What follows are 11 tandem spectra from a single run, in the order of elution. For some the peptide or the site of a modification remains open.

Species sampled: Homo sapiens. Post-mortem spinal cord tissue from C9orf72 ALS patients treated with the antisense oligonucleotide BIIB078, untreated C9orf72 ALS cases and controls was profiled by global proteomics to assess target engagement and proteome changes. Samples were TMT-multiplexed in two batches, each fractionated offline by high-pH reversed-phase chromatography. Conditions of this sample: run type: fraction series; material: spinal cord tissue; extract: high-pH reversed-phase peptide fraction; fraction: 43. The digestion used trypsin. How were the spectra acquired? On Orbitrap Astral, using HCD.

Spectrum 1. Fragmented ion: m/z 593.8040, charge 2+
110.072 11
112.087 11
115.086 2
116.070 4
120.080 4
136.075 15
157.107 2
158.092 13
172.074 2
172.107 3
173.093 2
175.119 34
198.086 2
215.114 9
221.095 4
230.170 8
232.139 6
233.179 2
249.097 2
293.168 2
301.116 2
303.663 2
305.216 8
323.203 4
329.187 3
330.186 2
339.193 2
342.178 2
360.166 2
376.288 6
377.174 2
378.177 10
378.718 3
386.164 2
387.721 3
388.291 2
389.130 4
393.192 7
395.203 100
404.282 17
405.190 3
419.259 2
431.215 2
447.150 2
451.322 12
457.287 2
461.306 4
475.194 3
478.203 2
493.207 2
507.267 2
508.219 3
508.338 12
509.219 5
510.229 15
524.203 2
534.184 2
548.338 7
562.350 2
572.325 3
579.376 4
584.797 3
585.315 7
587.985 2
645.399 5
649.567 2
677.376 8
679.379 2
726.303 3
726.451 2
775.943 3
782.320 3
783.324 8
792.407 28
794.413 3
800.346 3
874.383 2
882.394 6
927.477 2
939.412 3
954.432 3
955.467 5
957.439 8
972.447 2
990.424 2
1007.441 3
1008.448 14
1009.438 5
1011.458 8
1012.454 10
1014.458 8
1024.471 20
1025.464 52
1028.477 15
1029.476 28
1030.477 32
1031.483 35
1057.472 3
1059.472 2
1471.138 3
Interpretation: (+304.21)-VGSEDYGR, almost certain, 99%
Fragment assignments: Imm-R-17 = 112.087 | Imm-Y = 136.075 | y1-18 = 157.107 | y1-17 = 158.092 | y1 = 175.119 | y2-17 = 215.114 | y2 = 232.139 | intact tag = 305.216 | a1 = 376.288 | y3-17 = 378.177 | internal GSED = 389.130 | y3 = 395.203 | b1 = 404.282 | b2 = 461.306 | y4-17 = 493.207 | y4 = 510.229 | b3 = 548.338 | precursor-18^2 = 584.797 | b4 = 677.376 | y6 = 726.303 | y7 = 783.324 | b5 = 792.407 | a6 = 927.477 | b6 = 955.467

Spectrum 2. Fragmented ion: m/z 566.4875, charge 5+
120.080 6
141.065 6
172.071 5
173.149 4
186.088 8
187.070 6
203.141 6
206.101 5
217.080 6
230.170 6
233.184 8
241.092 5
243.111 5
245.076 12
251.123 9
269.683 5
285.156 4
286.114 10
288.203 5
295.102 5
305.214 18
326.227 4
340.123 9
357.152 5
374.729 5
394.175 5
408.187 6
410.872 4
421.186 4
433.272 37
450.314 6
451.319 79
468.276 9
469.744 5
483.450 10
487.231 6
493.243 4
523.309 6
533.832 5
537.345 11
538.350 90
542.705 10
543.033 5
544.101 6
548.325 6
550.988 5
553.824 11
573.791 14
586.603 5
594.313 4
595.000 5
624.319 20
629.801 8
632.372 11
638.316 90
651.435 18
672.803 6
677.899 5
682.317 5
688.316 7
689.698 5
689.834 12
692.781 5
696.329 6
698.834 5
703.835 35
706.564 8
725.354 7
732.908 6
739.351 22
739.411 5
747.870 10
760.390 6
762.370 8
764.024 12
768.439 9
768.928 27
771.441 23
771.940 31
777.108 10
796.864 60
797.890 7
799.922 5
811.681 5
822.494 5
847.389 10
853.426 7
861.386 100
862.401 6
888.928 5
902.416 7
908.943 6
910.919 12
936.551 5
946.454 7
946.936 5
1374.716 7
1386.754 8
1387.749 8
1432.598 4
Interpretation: (+304.21)-QAQQDRDEMADEVANGNLSK(+304.21) at M+1, almost certain, 98%
Fragment assignments: internal NG = 172.071 | internal AN = 186.088 | internal AD = 187.070 | internal DE-28 = 217.080 | internal DE = 245.076 | y2^2 = 269.683 | internal VAN = 285.156 | internal NGN = 286.114 | intact tag = 305.214 | y3^2 = 326.227 | internal ANGN = 357.152 | y4-17^2 = 374.729 | b1 = 433.272 | y1 = 451.319 | y2 = 538.350 | y8^2 = 553.824 | b7^2 = 573.791 | b8-17^2 = 629.801 | b3 = 632.372 | b8^2 = 638.316 | y3 = 651.435 | b9^2 = 703.835 | b10^2 = 739.351 | b11^2 = 796.864 | y5 = 822.494 | b12^2 = 861.386 | b13-17^2 = 902.416 | b13^2 = 910.919 | y6 = 936.551 | b14^2 = 946.454

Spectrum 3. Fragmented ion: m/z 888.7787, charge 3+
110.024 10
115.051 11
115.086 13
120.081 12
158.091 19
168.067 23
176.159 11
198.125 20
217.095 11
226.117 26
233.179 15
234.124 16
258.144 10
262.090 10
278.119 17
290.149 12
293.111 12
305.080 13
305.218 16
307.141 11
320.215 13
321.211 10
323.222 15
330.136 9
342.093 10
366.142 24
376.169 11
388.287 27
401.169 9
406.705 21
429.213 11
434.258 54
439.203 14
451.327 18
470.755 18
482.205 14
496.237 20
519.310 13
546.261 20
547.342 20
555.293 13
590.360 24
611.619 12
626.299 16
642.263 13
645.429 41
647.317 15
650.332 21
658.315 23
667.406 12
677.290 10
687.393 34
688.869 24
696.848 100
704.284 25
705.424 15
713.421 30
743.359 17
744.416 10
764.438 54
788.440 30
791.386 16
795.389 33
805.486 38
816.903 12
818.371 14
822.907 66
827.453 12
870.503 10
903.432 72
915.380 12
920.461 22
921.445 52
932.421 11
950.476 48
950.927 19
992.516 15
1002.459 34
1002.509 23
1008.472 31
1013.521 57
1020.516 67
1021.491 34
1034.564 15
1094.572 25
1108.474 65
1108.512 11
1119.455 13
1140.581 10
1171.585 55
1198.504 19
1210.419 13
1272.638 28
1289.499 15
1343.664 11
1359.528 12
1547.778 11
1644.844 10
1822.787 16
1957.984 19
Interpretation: EK(+304.21)EDDVPQFTSAGENFDK(+304.21), almost certain, 99%
Fragment assignments: Imm-F = 120.081 | y1 = 451.327 | b9^2 = 696.848 | y3 = 713.421 | y12^2 = 822.907 | y4 = 827.453 | b5-18 = 903.432 | b5 = 921.445 | a6 = 992.516 | b6-18 = 1002.509 | y6 = 1013.521 | b6 = 1020.516 | y8 = 1171.585 | y9 = 1272.638 | y11 = 1547.778 | y12 = 1644.844

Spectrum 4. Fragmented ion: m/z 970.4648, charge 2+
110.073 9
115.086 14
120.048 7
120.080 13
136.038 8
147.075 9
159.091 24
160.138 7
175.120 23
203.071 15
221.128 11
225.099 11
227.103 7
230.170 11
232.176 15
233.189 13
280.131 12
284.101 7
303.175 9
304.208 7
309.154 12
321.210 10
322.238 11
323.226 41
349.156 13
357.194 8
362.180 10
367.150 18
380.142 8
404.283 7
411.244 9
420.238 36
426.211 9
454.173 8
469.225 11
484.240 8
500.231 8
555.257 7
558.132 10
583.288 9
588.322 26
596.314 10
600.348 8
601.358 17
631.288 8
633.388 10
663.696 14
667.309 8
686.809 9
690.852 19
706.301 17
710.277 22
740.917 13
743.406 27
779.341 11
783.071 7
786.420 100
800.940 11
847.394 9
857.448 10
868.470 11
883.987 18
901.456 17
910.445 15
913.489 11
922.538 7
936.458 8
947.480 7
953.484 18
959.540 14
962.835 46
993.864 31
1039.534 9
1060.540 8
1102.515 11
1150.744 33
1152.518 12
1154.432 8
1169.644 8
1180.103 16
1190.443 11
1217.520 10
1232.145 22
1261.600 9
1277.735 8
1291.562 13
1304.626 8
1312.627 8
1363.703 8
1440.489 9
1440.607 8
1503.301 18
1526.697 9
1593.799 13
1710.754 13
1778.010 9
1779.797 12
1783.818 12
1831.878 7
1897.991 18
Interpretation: (+304.21)-DFPEEDDPTNWLR at M+2, about even, 60% or anything else, about even, 40%
Fragment assignments: Imm-F = 120.080 | Imm-W = 159.091 | y1 = 175.120 | b1 = 420.238 | y8-17^2 = 500.231 | y4 = 588.322 | y6 = 786.420 | y7 = 901.456 | b7 = 1152.518

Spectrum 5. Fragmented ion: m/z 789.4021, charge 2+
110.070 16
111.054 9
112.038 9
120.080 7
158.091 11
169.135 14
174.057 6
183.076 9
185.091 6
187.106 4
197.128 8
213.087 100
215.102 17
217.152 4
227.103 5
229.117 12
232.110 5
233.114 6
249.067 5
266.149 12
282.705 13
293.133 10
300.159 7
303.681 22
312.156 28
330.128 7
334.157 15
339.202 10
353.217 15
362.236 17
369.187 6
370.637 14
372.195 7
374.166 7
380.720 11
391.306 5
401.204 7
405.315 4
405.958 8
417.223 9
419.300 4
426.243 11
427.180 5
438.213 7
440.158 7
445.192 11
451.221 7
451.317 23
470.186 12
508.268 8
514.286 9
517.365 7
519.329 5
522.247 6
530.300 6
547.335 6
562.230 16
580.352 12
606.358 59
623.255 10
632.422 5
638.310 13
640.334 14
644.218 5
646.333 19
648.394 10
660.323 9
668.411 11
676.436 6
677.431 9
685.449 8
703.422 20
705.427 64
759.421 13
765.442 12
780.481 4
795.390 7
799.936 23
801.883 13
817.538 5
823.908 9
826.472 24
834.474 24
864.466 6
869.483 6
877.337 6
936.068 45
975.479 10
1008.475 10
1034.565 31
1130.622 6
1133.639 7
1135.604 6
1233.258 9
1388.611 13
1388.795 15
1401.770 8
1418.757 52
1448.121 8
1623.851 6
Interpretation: (+304.21)-GPFVEAEVPDVD, almost certain, 99%
Fragment assignments: Imm-F = 120.080 | y2-18 = 215.102 | y2 = 233.114 | y3-18 = 330.128 | b1 = 362.236 | y4-18 = 427.180 | y4 = 445.192 | b3 = 606.358 | a4 = 677.431 | b4 = 705.427 | b5 = 834.474 | b7 = 1034.565

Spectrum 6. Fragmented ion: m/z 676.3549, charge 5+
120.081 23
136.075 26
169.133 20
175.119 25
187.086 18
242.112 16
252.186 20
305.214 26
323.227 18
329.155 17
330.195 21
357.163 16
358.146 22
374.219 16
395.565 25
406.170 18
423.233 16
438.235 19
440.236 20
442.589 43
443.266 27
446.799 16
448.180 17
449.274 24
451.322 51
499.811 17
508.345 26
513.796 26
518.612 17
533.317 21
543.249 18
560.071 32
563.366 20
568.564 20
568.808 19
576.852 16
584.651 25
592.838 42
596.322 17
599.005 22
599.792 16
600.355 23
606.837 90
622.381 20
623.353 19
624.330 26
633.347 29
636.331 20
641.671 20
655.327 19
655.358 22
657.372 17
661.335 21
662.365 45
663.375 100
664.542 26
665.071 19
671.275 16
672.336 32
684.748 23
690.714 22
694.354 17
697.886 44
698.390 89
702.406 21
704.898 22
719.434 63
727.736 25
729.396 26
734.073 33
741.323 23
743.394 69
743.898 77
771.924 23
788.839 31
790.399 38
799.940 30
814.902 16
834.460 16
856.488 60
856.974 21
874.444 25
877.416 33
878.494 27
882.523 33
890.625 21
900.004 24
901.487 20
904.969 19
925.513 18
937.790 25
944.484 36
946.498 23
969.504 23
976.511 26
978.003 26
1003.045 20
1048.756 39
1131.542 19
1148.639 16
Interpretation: (+304.21)-K(+304.21)C(+57.02)EWLC(+57.02)LLSPSGPVC(+57.02)TC(+57.02)PNGK(+304.21) at M+2, almost certain, 99%
Fragment assignments: internal PSG = 242.112 | intact tag = 305.214 | internal PSGPV = 438.235 | y5^2 = 440.236 | b2^2 = 449.274 | y1 = 451.322 | y2 = 508.345 | b3^2 = 513.796 | b4^2 = 606.837 | y3 = 622.381 | b5^2 = 663.375 | y4-17 = 702.406 | y4 = 719.434 | b6^2 = 743.394 | b6^2 M+1 = 743.898 | b7^2 = 799.940 | b8^2 = 856.488 | b9^2 = 900.004

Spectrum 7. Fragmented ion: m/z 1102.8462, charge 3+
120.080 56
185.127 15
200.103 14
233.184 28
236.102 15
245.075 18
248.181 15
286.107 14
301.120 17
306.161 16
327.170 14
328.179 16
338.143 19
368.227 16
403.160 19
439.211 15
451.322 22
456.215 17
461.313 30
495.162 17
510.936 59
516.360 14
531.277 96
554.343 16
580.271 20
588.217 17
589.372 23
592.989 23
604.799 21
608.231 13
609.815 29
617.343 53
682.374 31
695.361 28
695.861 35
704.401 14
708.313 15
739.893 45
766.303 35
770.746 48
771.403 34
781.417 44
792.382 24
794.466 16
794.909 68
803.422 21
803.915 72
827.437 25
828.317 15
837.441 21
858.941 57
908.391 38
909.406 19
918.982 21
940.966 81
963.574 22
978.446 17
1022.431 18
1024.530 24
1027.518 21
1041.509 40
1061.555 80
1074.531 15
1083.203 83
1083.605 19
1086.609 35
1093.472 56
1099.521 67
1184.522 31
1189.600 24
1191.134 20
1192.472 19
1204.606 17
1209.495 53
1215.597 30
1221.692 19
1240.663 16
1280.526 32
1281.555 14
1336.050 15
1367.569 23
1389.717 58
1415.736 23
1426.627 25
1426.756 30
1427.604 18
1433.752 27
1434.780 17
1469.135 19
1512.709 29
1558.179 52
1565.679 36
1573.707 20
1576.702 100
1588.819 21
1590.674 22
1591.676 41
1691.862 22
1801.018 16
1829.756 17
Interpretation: unidentified

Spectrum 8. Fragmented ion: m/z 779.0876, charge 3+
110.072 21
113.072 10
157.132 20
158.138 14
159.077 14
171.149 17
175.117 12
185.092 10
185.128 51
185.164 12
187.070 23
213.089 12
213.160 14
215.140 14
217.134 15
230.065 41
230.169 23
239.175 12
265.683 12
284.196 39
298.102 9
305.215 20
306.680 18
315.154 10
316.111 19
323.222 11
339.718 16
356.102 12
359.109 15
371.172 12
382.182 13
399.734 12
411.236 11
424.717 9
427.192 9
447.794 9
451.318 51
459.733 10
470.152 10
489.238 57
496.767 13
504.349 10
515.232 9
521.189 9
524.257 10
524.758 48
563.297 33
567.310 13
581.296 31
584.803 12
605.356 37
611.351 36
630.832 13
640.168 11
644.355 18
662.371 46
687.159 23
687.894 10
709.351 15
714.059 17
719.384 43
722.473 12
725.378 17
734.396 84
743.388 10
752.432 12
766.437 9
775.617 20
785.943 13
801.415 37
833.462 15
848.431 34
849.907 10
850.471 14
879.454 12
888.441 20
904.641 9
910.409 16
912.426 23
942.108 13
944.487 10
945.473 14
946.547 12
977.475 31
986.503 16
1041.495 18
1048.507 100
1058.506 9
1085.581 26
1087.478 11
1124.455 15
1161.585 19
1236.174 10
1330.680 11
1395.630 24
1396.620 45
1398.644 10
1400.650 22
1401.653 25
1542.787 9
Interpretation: (+304.21)-EEVGEEAIVELVEN(-17.03)GK(+304.21), more likely than not, 75% or anything else, less likely, 25%
Fragment assignments: internal AIV = 284.196 | internal GEE-18 = 298.102 | intact tag = 305.215 | internal GEE = 316.111 | y1 = 451.318 | b2 = 563.297 | y3 = 605.356 | b3-18 = 644.355 | b3 = 662.371 | b4 = 719.384 | y4 = 734.396 | y5 = 833.462 | b5 = 848.431 | y6 = 946.547 | b6 = 977.475 | b7 = 1048.507 | b8 = 1161.585

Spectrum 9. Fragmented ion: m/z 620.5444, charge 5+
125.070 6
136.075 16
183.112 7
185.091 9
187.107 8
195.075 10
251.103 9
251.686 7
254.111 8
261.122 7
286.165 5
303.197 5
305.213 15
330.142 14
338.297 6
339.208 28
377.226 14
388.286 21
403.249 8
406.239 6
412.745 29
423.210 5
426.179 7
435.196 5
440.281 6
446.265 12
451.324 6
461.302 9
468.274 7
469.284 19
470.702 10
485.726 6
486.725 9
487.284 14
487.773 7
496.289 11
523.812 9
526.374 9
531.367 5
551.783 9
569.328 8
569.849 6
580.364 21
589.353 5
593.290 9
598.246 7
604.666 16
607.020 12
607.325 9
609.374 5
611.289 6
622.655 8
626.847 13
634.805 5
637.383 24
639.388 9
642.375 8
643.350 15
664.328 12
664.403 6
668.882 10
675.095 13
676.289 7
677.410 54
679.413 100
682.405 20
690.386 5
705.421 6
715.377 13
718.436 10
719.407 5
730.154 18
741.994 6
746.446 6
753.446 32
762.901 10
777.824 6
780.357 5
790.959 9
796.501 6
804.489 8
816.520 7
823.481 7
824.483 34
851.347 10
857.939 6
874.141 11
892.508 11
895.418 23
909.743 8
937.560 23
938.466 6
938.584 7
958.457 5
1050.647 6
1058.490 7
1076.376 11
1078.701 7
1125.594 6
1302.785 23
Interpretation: (+304.21)-YTIAALLSPYSYSTTAVVTNPK(+304.21)E at M+1, almost certain, 99%
Fragment assignments: Imm-Y = 136.075 | intact tag = 305.213 | y3^2 = 339.208 | a1 = 440.281 | b1 = 468.274 | y6-18^2 = 487.284 | y6-17^2 = 487.773 | y6^2 = 496.289 | b2 = 569.328 | y2 = 580.364 | internal PYSYS = 598.246 | b3-18 = 664.403 | y3 = 677.410 | b3 = 682.405 | b4 = 753.446 | b5 = 824.483 | y5 = 892.508 | b6 = 937.560 | b7 = 1050.647

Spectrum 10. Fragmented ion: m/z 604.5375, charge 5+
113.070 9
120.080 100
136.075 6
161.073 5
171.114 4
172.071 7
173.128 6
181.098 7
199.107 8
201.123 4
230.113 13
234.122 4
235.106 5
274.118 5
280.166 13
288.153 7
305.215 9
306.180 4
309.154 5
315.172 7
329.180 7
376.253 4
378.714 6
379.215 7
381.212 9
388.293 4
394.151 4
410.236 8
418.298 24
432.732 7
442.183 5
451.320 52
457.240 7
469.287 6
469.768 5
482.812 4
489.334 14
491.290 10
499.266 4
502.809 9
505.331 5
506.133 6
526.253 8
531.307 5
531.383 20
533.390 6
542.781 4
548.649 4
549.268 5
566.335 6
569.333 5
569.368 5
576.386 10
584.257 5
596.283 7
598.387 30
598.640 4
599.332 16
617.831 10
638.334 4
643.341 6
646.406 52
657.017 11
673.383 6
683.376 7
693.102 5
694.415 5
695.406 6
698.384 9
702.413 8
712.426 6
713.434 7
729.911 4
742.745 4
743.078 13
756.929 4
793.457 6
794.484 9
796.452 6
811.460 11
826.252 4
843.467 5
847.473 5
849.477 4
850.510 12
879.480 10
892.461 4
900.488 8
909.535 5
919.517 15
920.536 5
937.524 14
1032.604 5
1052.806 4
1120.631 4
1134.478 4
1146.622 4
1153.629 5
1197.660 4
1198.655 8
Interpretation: (+304.21)-LLDFGSLSNLQVTQPTVGMNFK(+304.21) at M+1, almost certain, 98%
Fragment assignments: Imm-F = 120.080 | internal PT-28 = 171.114 | internal SL-28 = 173.128 | internal PT-18 = 181.098 | internal PT = 199.107 | internal SL = 201.123 | internal TQ = 230.113 | internal SLS = 288.153 | intact tag = 305.215 | internal QVT = 329.180 | b1 = 418.298 | y1 = 451.320 | internal QVTQ = 457.240 | b2 = 531.383 | y2 = 598.387 | y8^2 = 599.332 | b3 = 646.406 | y3-18 = 694.415 | y3-17 = 695.406 | y3 = 712.426 | y3 M+1 = 713.434 | y4 = 843.467 | y5 = 900.488 | a6 = 909.535 | b6-18 = 919.517 | b6 = 937.524 | b7-18 = 1032.604 | y8 = 1197.660 | y8 M+1 = 1198.655

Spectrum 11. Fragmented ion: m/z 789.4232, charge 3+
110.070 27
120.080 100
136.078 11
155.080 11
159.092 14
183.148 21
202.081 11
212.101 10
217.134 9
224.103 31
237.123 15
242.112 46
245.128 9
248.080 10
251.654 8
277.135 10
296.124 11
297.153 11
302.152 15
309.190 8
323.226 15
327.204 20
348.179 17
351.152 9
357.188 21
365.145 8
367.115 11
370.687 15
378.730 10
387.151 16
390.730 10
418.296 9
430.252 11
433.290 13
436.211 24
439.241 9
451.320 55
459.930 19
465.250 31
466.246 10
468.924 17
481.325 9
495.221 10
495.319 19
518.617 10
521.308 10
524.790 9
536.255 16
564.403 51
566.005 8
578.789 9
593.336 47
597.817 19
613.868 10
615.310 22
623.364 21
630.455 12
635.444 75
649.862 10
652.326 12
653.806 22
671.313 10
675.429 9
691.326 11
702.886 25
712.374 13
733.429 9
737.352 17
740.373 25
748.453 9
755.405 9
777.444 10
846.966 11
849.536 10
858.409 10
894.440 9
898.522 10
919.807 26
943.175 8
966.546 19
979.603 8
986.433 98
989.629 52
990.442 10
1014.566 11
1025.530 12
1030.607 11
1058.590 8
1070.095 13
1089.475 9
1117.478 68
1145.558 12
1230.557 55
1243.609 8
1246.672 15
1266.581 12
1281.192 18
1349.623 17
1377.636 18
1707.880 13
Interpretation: (+304.21)-C(+57.02)QFMDMLFPGSIALK(+304.21), almost certain, 99%
Fragment assignments: Imm-F = 120.080 | internal PGS-18 = 224.103 | internal PGS = 242.112 | internal FPG = 302.152 | y1 = 451.320 | b1 = 465.250 | y7^2 = 495.319 | y2 = 564.403 | y3 = 635.444 | a3 = 712.374 | b3 = 740.373 | b5 = 986.433 | y7 = 989.629 | b6 = 1117.478 | b7 = 1230.557 | b8 = 1377.636